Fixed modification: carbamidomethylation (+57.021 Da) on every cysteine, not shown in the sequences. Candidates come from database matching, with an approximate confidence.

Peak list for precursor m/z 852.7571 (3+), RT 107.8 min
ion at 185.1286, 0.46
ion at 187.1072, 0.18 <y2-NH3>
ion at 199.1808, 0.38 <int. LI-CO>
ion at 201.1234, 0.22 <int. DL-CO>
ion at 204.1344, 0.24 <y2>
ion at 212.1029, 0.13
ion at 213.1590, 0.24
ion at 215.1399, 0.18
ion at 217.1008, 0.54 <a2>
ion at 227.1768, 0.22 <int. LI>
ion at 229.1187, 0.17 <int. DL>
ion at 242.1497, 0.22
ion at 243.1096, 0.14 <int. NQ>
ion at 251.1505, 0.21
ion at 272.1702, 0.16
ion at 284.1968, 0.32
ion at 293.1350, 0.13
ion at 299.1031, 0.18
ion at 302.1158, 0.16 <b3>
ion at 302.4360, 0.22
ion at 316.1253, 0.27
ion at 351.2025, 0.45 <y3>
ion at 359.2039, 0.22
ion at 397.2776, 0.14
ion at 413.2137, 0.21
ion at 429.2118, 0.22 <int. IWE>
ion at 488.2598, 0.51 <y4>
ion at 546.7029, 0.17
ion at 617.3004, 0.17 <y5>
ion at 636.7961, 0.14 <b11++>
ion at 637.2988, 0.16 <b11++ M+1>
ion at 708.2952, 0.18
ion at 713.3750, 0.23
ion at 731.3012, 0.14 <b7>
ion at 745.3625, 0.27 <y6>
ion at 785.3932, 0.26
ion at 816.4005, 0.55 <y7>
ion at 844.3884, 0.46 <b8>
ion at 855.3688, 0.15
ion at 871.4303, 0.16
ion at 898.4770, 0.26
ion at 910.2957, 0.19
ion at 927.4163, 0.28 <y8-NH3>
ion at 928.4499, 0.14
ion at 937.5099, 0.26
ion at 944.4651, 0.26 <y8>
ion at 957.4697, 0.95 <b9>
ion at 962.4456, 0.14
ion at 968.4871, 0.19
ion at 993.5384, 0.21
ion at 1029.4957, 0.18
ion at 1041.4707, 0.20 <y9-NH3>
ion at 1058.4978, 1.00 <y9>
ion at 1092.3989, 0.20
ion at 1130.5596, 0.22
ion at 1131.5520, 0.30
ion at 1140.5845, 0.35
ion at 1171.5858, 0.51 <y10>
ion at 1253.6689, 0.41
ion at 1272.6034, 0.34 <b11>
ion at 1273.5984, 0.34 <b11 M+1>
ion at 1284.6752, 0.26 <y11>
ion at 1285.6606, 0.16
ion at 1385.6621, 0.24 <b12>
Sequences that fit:
- [Delta:H(2)C(2)]-SMGGKEDLIWELLNQAQEHFGK, probability 80%
- other, probability 20%

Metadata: Organism of origin: Homo sapiens. Recorded for this sample: material: wound fluid; clinical group: fingertip amputation wound; treatment: silicone finger cap. Proteins were proteolysed with trypsin. Acquired on Q Exactive HF.